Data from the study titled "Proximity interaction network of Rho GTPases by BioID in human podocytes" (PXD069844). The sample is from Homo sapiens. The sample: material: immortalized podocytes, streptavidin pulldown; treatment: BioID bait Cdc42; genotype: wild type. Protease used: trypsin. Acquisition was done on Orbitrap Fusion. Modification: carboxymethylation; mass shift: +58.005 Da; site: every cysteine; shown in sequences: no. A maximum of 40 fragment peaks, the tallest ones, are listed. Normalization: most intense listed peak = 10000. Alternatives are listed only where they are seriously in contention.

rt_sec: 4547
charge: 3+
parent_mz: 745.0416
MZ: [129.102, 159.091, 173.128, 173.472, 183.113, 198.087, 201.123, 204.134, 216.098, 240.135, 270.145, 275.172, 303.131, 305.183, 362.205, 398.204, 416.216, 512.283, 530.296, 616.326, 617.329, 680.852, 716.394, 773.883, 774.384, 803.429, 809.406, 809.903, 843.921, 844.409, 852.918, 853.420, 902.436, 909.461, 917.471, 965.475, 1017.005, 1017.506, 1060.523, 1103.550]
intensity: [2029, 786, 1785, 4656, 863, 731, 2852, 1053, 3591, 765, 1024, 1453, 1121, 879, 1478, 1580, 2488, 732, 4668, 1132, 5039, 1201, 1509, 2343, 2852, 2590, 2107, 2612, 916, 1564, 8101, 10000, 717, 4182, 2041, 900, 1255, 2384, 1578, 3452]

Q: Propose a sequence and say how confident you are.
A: LSSQISAGEEKWNSVSPASAGK
P(correct): 99%

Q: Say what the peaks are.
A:
  129.102 y1-H2O
  159.091 imm W
  173.128 a2
  183.113 b2-H2O
  198.087 internal-SQ-H2O
  201.123 b2
  204.134 y2
  216.098 internal-SQ
  270.145 b3-H2O
  275.172 y3
  303.131 internal-SSQ
  362.205 y4
  398.204 b4-H2O
  416.216 b4
  512.283 y6-H2O
  530.296 y6
  616.326 b6
  617.329 y7
  680.852 y13²⁺
  716.394 y8
  773.883 y15²⁺
  774.384 y15²⁺ 13C
  803.429 y9
  809.406 y16²⁺
  809.903 y16²⁺ 13C
  843.921 y17-H2O²⁺
  844.409 y17-NH3²⁺
  852.918 y17²⁺
  853.420 y17²⁺ 13C
  909.461 y18²⁺
  917.471 y10
  1017.005 y20²⁺
  1017.506 y20²⁺ 13C
  1060.523 y21²⁺
  1103.550 y11